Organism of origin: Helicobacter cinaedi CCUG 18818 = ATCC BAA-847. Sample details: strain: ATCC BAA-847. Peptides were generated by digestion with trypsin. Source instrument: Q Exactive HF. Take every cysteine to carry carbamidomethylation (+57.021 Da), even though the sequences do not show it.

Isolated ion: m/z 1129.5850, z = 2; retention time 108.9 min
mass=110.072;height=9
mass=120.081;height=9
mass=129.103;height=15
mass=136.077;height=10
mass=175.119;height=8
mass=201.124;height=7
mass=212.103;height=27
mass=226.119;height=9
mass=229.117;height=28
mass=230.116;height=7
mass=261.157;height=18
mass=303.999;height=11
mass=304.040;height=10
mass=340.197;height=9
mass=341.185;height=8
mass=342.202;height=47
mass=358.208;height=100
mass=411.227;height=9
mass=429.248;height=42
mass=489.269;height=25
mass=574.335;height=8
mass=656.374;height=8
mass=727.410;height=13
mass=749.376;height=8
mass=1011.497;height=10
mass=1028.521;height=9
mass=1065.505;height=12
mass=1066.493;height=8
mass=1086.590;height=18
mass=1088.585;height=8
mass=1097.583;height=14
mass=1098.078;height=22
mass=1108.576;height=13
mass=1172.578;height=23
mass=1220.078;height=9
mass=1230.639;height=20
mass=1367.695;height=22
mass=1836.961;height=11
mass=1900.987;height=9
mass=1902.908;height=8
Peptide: DLLFIM[Oxidation]AAHGSPYVAQVAPNK
Chance of being right: 0.99
Modifications: oxidation on M6 | Precursor error: -0.5 ppm | Matched intensity: 82% | Backbone bonds with an ion: 12 of 20 | Organism: Helicobacter cinaedi | Observed mass: 2257.155 Da
Annotation:
mass=110.072;height=9 Imm-H
mass=120.081;height=9 Imm-F
mass=129.103;height=15 y1-H2O+
mass=136.077;height=10 Imm-Y
mass=175.119;height=8 none
mass=201.124;height=7 a2+
mass=212.103;height=27 PN internal
mass=226.119;height=9 none
mass=229.117;height=28 b2+
mass=230.116;height=7 none
mass=261.157;height=18 y2+
mass=303.999;height=11 none
mass=304.040;height=10 none
mass=340.197;height=9 y3-H2O+
mass=341.185;height=8 y3-NH3+
mass=342.202;height=47 b3+
mass=358.208;height=100 y3+
mass=411.227;height=9 none
mass=429.248;height=42 y4+
mass=489.269;height=25 b4+
mass=574.335;height=8 none
mass=656.374;height=8 y6+
mass=727.410;height=13 y7+
mass=749.376;height=8 b6+
mass=1011.497;height=10 none
mass=1028.521;height=9 b9+
mass=1065.505;height=12 none
mass=1066.493;height=8 none
mass=1086.590;height=18 y10+
mass=1088.585;height=8 none
mass=1097.583;height=14 p-CH4SO++
mass=1098.078;height=22 p-CH4SO++ 13C
mass=1108.576;height=13 b11-CH4SO+
mass=1172.578;height=23 b11+
mass=1220.078;height=9 none
mass=1230.639;height=20 y12+
mass=1367.695;height=22 y13+
mass=1836.961;height=11 b18-CH4SO+
mass=1900.987;height=9 b18+
mass=1902.908;height=8 none